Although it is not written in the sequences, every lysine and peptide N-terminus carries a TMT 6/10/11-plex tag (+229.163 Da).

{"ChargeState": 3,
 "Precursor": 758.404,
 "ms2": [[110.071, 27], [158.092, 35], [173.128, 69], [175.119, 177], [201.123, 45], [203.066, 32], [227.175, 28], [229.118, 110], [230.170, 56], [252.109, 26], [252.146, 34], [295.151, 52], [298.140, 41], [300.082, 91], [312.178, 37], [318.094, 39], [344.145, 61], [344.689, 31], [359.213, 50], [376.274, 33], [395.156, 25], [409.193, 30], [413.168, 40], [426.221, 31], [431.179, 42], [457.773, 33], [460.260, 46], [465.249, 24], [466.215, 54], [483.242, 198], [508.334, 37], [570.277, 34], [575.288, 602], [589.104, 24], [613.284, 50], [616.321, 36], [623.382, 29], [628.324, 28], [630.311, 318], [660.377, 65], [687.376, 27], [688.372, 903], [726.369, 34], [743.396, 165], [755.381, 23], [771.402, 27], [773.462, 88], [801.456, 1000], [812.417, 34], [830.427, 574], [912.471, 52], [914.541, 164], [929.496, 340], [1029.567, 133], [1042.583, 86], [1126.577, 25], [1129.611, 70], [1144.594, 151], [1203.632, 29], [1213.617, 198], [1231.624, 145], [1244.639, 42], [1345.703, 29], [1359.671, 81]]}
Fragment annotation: 175.12 [y1 +R] | 312.18 [y2 +H] | 426.22 [y3 +N] | 483.24 [y4 +G] | 630.31 [y5 +F] | 743.40 [y6 +L] | 830.43 [y7 +S] | 929.50 [y8 +V] | 465.25 [y8++] | 1042.58 [y9 +L] | 1129.61 [y10 +S] | 1244.64 [y11 +D] | 1359.67 [y12 +D] | 359.21 [b1 +E] | 460.26 [b2 +T] | 575.29 [b3 +D] | 688.37 [b4 +L] | 801.46 [b5 +L] | 914.54 [b6 +L] | 1029.57 [b7 +D] | 1144.59 [b8 +D] | 1231.62 [b9 +S] | 158.09 [y1-NH3] | 295.15 [y2-NH3] | 409.19 [y3-NH3] | 466.22 [y4-NH3] | 613.28 [y5-NH3] | 726.37 [y6-NH3] | 812.42 [y7-H2O] | 912.47 [y8-NH3] | 1126.58 [b8-H2O] | 1213.62 [b9-H2O] | 660.38 [a4] | 773.46 [a5] | 1203.63 [a9] | 173.13 [SL-CO internal] | 201.12 [SL internal] | 203.07 [DS internal] | 227.18 [LL internal] | 229.12 [DL internal] | 252.11 [NH internal] | 300.08 [DDS-H2O internal] | 318.09 [DDS internal] | 344.15 [LDD internal] | 431.18 [LDDS internal] | 110.07 [imm H] | 230.17 [tag ion]
Proposed peptide: ETDLLLDDSLVSLFGNHR, probability 99%
PTMs: only the fixed ones
Formula: C97[13C]4H162N25[15N]O33
Share of listed intensity explained: 93%
Precursor neutral mass: 2272.190 Da
Residues the ladder does not order: none

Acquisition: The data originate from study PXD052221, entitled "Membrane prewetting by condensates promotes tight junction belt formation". Derived from Canis lupus familiaris. Time-resolved APEX2 proximity proteomics of ZO-1 in MDCK-II cells after a calcium switch, to follow how tight junction composition changes during belt assembly. Samples are compared with the calcium-depleted state (time zero) using TMT10plex labelling. The proteins had been digested by trypsin. Spectrometer: Orbitrap Fusion Lumos.